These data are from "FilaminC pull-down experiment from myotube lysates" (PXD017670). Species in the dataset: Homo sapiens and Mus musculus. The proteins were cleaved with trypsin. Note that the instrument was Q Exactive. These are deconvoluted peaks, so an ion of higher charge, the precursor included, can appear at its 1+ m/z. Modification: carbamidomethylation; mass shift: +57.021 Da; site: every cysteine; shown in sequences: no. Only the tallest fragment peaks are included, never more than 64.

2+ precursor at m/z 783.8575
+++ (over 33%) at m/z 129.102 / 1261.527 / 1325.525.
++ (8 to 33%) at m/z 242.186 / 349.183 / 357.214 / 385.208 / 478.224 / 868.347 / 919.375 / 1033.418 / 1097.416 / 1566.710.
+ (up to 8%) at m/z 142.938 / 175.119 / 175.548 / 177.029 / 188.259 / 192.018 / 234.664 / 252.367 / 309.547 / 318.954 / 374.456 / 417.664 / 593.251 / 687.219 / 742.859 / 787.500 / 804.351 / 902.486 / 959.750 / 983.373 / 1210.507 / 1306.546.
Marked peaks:
175.119	y1
242.186	b2
349.183	y3
357.214	b3
478.224	y4
593.251	y5
804.351	y7-CH4SO
868.347	y7
919.375	y8-CH4SO
983.373	y8
1033.418	y9-CH4SO
1097.416	y9
1210.507	y10
1261.527	y11-CH4SO
1325.525	y11
1566.710	precursor
Candidate: IKDINDQM(+15.99)DESSR, probability 99%
Modified residues: oxidation on M8
Error: +0.8 ppm
Matched intensity: 54%
Bond coverage: 9 of 12
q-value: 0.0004
From protein: Pleckstrin homology-like domain family B member 2 (Phldb2, Q8K1N2)
Protein's organism: Mus musculus
Neutral mass: 1565.700 Da
Residues whose order the peaks leave open: I1-K2, Q7-M8